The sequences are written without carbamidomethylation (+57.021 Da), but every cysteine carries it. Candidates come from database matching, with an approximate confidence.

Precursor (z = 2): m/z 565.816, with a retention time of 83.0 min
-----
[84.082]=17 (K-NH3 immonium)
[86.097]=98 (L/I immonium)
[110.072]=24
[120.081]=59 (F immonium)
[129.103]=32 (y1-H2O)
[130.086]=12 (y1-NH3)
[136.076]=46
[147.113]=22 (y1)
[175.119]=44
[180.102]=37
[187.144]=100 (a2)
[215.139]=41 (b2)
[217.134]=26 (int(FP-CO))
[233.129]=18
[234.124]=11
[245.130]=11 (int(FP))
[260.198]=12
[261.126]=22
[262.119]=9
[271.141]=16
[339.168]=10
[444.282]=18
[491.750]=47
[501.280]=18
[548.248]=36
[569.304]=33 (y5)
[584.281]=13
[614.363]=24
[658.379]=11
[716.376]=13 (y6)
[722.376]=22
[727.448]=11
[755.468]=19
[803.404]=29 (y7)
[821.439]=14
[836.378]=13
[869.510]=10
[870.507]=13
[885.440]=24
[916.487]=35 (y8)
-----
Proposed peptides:
* TILSFPNNPK (prob. 99%)
Modified residues: none; Molecular formula: C52H83N13O15; Calculated mass: 1129.6132 Da; Intensity explained: 49%; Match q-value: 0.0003; Protein: Pre-mRNA-splicing factor RSE1 (RSE1, Q04693); Location: 928-937; Organism: Saccharomyces cerevisiae

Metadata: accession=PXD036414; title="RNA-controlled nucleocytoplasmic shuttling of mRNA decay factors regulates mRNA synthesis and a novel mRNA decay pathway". The material is from Saccharomyces cerevisiae. Sample details: treatment: anti-FLAG pull-down (bait Xrn1-FLAG); extract: SDS-PAGE in-gel tryptic digest. The digestion used trypsin. Instrument: Q Exactive; fragmentation: HCD.